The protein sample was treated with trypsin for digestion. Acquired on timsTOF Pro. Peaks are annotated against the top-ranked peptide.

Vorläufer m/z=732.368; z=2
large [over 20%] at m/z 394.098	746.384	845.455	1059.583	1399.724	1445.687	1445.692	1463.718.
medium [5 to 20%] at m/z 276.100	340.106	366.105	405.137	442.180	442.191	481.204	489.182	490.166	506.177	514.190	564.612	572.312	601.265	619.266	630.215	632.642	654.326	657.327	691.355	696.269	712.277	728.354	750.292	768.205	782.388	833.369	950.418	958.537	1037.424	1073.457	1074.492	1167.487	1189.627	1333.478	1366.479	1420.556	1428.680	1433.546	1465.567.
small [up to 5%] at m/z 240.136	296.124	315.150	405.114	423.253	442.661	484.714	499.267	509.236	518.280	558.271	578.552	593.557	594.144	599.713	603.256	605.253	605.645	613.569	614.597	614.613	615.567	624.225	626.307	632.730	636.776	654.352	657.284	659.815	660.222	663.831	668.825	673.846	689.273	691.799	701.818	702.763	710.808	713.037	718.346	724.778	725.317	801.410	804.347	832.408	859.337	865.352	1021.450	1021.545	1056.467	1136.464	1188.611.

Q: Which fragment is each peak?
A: 518.280 (y4) | 746.384 (y6 +DL) | 845.455 (y7 +V) | 958.537 (y8 +L) | 1059.583 (y9 +T) | 1188.611 (y10 +E) | 276.100 (b2 +M(+15.99)Q) | 405.137 (b3 +E) | 619.266 (b5 +TL) | 718.346 (b6 +V) | 833.369 (b7 +D) | 442.191 (b4-CH4SO) | 601.265 (b5-H2O) | 1463.718 (prec)

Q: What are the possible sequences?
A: M(+15.99)QETLVDLELEK
ID confidence: very strong, 99%

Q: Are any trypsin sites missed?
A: There are none.

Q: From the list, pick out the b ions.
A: b2, b3, b5, b6 and b7.

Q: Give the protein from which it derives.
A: Mitotic spindle assembly checkpoint protein MAD1 (MAD1L1, A0A3Q1MWV1), residues 358 to 369.